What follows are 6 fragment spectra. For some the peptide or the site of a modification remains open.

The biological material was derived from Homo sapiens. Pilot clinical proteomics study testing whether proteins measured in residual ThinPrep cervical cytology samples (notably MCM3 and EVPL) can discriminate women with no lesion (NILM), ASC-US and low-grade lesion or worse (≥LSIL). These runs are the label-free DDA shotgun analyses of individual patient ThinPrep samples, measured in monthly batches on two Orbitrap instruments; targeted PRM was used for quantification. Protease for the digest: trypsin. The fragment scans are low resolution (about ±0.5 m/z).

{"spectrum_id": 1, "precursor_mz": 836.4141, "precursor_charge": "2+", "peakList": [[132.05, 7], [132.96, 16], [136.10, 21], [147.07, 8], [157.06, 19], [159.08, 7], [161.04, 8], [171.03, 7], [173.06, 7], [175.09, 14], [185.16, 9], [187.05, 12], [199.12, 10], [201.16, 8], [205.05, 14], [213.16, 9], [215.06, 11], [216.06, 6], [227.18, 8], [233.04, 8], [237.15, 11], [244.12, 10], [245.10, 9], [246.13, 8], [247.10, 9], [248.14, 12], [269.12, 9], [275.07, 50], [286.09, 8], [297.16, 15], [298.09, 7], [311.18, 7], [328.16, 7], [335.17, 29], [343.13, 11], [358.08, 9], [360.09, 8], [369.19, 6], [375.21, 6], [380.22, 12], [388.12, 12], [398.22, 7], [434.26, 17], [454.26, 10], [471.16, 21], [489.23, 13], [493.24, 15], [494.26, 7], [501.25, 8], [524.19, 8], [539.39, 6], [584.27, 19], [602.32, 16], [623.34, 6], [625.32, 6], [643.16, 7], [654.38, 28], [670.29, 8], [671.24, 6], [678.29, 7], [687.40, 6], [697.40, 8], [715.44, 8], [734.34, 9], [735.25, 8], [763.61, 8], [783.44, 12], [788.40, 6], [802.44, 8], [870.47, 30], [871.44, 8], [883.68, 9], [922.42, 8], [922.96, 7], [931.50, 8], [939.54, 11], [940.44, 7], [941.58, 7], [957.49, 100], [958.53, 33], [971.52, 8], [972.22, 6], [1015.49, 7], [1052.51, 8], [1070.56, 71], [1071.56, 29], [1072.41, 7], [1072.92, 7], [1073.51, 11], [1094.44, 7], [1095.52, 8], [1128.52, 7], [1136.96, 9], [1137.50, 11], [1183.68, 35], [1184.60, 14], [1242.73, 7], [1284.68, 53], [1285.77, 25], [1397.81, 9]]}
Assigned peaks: none
Match: no confident match

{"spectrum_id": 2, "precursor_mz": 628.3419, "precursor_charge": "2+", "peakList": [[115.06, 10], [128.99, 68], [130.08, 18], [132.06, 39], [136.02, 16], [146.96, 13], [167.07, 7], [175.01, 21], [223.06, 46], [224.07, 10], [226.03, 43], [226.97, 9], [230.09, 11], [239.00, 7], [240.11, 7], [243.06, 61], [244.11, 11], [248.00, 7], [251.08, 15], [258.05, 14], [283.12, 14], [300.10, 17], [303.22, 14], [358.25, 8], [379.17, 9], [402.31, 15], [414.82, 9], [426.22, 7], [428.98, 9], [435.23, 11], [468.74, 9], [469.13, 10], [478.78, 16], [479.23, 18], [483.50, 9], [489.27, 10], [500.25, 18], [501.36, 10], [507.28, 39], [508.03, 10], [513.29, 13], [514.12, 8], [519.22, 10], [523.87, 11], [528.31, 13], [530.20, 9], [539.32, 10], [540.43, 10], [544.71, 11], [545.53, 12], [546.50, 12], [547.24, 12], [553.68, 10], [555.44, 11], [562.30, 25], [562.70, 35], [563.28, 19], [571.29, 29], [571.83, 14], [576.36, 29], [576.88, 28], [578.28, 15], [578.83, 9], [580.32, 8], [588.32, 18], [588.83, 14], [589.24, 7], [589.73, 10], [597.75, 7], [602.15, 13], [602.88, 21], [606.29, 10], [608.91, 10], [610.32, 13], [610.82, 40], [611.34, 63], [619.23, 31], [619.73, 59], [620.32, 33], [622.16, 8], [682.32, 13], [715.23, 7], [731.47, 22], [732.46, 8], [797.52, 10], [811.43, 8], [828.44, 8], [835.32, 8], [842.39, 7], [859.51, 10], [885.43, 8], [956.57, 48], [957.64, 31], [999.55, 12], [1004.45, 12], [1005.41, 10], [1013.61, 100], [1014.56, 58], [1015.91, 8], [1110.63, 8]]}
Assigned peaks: {"y_1 +K": 146.96, "y_2 +R": 303.22, "y_3 +V": 402.31, "y_5 +SV": 588.32, "y_6 +E(+14.02)": 731.47, "y_7 +Q": 859.51, "y_8 +P": 956.57, "y_9 +G": 1013.61, "b_2 +NQ": 243.06, "b_3 +G": 300.10, "y_1-H2O": 128.99, "y_7-NH3": 842.39, "b_2-NH3": 226.03, "b_3-NH3": 283.12, "b_4-H2O": 379.17, "y_9++ or b_5-H2O": 507.28, "y_10++ or y_5-NH3": 571.29, "parent-H2O++": 619.73, "parent-NH3++": 620.32, "y_6 isotope": 732.46, "y_8 isotope": 957.64, "y_9 isotope": 1014.56}
Match: NQGPQE(+14.02)SVVRK
Estimated confidence: 0.90
Explained intensity: 39%

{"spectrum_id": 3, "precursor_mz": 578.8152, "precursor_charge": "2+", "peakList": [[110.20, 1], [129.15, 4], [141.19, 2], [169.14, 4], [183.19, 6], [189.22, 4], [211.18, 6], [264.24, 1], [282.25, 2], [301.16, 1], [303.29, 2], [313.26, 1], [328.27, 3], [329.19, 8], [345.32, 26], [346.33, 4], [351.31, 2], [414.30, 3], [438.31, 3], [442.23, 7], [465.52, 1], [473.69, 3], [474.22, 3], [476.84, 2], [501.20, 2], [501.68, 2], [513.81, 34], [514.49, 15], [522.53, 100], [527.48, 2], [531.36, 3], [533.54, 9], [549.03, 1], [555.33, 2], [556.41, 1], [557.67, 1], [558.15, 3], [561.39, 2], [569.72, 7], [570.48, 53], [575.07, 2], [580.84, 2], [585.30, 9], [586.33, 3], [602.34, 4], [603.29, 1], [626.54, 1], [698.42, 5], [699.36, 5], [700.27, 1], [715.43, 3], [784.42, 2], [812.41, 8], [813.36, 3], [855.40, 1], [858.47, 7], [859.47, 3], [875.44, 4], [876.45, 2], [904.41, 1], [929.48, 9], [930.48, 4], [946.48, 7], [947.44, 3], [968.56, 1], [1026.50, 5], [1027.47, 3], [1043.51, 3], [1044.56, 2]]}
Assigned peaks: {"y_1 +R(+14.02)": 189.22, "y_2 +R": 345.32, "y_3 +E": 474.22, "y_4 +G": 531.36, "y_5 +A": 602.34, "y_6 +I": 715.43, "y_7 +C(+57.02)": 875.44, "y_7++": 438.31, "y_8 +A": 946.48, "y_9 +P": 1043.51, "y_9++": 522.53, "b_2 +IP": 211.18, "b_3 +A": 282.25, "b_4 +C(+57.02)": 442.23, "b_5 +I": 555.33, "b_8 +AGE": 812.41, "y_2-NH3": 328.27, "y_5-NH3": 585.30, "y_6-NH3": 698.42, "y_7-NH3": 858.47, "y_8-NH3": 929.48, "y_9-NH3": 1026.50, "a_2": 183.19, "a_4": 414.30, "b_5 isotope": 556.41, "y_5-NH3 isotope": 586.33, "y_5 isotope": 603.29, "b_8 isotope": 813.36, "y_7-NH3 isotope": 859.47, "y_7 isotope": 876.45, "y_8-NH3 isotope": 930.48, "y_8 isotope": 947.44, "y_9-NH3 isotope": 1027.47, "y_9 isotope": 1044.56}
Match: IPAC(+57.02)IAGERR(+14.02)
Estimated confidence: 0.75
Other contenders: IPAC(+57.02)IAGER(+14.02)R [0.15]
The peaks do not settle the modification site.

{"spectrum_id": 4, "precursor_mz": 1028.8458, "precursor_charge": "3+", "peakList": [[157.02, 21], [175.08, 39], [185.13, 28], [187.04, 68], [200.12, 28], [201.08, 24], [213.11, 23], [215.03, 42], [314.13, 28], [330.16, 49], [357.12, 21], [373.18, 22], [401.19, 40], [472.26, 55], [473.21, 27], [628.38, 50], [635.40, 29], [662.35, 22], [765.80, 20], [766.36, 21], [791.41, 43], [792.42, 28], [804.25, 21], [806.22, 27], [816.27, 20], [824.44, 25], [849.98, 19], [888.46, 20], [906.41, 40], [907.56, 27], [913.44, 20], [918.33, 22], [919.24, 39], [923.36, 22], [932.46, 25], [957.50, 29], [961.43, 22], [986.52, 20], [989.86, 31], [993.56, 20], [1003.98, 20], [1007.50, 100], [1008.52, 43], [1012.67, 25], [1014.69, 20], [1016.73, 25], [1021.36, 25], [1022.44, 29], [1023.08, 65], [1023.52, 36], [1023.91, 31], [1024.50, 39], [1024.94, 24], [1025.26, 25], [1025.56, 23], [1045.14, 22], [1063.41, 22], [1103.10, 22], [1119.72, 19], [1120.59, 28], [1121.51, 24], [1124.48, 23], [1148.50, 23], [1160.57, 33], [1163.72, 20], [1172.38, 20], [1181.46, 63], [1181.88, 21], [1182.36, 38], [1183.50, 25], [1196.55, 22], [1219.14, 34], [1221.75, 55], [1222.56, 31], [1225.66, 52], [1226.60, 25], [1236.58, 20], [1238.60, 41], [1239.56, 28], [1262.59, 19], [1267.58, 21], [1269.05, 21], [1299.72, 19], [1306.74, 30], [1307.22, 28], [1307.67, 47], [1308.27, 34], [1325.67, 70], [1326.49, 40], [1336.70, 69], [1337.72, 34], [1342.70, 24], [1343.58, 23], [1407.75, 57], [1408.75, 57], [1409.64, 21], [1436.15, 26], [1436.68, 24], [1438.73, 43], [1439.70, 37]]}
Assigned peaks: {"y_1 +R": 175.08, "y_5": 662.35, "y_6 +E": 791.41, "y_7 +D": 906.41, "y_8 +T": 1007.50, "y_9 +L": 1120.59, "y_10 +T": 1221.75, "y_11 +D": 1336.70, "y_12 +A": 1407.75, "y_14++ +AK": 804.25, "y_17++ +ELQ(+0.98)": 989.86, "y_19++ +KV": 1103.10, "y_20++ +N": 1160.57, "y_21++ +M": 1225.66, "y_22++ +Y": 1307.22, "y_23++ +A": 1342.70, "y_24+++ +A": 919.24, "b_2 +DV": 215.03, "b_3 +D": 330.16, "b_4 +A": 401.19, "b_5 +A": 472.26, "b_6 +Y": 635.40, "b_7 +M": 766.36, "b_11": 1236.58, "b_17++": 932.46, "b_24++": 1325.67, "y_7-H2O": 888.46, "a_2": 187.04, "a_4": 373.18, "parent-H2O+++": 1023.08, "y_6 isotope": 792.42, "y_7 isotope": 907.56, "y_9 isotope": 1121.51, "y_10 isotope": 1222.56, "y_11 isotope": 1337.72, "y_12 isotope": 1408.75}
Match: DVDAAYMNKVELQ(+0.98)AKADTLTDEINFLR
Estimated confidence: 0.90
Explained intensity: 45%

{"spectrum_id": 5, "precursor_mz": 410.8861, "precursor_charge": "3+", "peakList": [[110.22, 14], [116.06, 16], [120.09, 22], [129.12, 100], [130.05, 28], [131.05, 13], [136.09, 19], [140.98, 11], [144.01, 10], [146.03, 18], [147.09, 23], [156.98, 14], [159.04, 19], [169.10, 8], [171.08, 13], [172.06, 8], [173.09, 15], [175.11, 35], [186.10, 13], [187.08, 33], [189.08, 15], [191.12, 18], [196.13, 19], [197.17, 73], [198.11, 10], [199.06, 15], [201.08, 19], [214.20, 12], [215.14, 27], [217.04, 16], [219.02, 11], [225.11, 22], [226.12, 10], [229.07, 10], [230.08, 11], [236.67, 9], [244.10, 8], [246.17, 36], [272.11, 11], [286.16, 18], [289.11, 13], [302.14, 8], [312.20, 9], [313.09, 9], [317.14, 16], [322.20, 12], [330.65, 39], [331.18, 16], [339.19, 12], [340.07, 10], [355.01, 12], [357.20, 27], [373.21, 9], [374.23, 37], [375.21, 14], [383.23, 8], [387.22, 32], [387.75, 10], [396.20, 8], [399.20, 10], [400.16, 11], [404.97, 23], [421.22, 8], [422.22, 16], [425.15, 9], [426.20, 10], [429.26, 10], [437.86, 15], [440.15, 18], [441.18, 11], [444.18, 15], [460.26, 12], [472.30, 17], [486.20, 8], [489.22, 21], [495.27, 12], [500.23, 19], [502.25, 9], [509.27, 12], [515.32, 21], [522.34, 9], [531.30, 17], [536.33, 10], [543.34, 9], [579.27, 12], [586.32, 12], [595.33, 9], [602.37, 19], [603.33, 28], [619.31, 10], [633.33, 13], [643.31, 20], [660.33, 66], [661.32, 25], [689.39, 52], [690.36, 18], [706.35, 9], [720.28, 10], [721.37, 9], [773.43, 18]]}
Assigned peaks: {"y_1 +R(+14.02)": 189.08, "y_2 +G": 246.17, "y_3 +K": 374.23, "y_4 +D": 489.22, "y_5 +N": 603.33, "y_5++": 302.14, "y_6 +G": 660.33, "y_6++": 330.65, "y_7 +L": 773.43, "y_7++": 387.22, "y_8++ +T": 437.86, "y_9++ +D": 495.27, "b_3 +QLD": 357.20, "y_1-H2O": 171.08, "b_2-NH3": 225.11, "b_3-H2O": 339.19, "a_2": 214.20, "y_6 isotope": 661.32}
Match: QLDTLGNDKGR(+14.02)
Estimated confidence: 0.85
Other contenders: anything else [0.15]
Explained intensity: 25%

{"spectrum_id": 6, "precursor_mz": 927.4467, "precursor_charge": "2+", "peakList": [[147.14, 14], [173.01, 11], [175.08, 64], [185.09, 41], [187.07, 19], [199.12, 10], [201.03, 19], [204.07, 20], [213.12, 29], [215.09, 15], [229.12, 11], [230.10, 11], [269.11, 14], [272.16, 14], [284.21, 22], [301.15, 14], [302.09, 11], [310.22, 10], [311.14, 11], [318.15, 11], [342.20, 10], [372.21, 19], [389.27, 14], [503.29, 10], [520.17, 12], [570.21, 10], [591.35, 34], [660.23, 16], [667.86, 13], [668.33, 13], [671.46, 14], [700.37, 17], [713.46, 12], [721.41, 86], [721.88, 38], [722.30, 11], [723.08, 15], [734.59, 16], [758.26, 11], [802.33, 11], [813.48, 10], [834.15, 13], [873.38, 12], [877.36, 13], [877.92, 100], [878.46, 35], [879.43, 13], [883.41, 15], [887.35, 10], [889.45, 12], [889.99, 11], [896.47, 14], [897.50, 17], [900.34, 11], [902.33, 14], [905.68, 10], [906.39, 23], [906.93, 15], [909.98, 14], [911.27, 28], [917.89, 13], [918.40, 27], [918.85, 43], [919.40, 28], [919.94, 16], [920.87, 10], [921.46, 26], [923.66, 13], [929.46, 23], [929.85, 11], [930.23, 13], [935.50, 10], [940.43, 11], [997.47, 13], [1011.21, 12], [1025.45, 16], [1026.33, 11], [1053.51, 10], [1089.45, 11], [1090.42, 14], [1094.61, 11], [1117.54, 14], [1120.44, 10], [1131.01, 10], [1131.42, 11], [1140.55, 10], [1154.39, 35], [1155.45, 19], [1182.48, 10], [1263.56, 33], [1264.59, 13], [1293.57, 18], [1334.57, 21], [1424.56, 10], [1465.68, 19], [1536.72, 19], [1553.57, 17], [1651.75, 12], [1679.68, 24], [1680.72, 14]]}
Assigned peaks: {"y_1 +R": 175.08, "y_2 +E(+14.02)": 318.15, "y_3 +A": 389.27, "y_4 +M": 520.17, "y_5 +A": 591.35, "y_7 +YE(+14.02)": 897.50, "y_8 +Q": 1025.45, "y_9 +E": 1154.39, "y_11++ +MR": 721.41, "y_14++ +LAE": 877.92, "b_2 +VL": 213.12, "b_3 +A": 284.21, "b_6 +EMR": 700.37, "b_9 +EQY": 1120.44, "b_10 +E(+14.02)": 1263.56, "b_11 +A": 1334.57, "b_12 +M": 1465.68, "b_13 +A": 1536.72, "b_14 +E(+14.02)": 1679.68, "y_2-NH3": 301.15, "y_10-NH3": 1293.57, "y_11-NH3": 1424.56, "b_8-NH3": 940.43, "a_2": 185.09, "a_8": 929.46, "a_14": 1651.75, "parent-H2O++": 918.40, "y_8 isotope": 1026.33, "y_9 isotope": 1155.45, "b_10 isotope": 1264.59, "b_14 isotope": 1680.72}
Match: VLAEMREQYE(+14.02)AMAE(+14.02)R
Estimated confidence: 0.85
Other contenders: anything else [0.15]
Explained intensity: 44%